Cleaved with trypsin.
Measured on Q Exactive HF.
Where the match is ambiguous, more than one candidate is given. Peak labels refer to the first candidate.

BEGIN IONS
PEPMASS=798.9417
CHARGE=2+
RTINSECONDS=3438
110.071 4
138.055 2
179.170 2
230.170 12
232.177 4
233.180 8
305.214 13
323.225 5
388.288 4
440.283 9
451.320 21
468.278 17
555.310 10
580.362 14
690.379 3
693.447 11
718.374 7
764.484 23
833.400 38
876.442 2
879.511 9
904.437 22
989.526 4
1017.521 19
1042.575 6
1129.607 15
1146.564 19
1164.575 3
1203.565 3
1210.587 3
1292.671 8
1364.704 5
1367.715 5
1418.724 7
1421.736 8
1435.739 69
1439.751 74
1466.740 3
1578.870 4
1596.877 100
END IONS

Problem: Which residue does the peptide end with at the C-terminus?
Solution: Lysine, symbol K.

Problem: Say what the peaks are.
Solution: 1596.877: prec; 833.400: b4; 764.484: y4; 904.437: b5; 451.320: y1; 1017.521: b6; 1146.564: b7; 468.278: b1; 1129.607: y7; 580.362: y2; 305.214: cleaved tag; 693.447: y3; 555.310: b2; 440.283: a1; 879.511: y5; 718.374: b3; 1042.575: y6; 989.526: a6; 690.379: a3; 876.442: a5

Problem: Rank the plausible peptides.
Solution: (tmtpro)-YSYDALEK(tmtpro)
Confidence: confident
Other possibilities: none close

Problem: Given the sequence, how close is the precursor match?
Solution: -0.2 ppm, based on a calculated m/z of 798.9419.

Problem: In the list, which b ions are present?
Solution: b1, b2, b3, b4, b5, b6 and b7.

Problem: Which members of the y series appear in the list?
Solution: y1, y2, y3, y4, y5, y6 and y7.

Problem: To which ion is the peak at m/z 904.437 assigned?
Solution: The peak at m/z 904.437 is the ion b5, which here means the first 5 residues (YSYDA), charge 1+.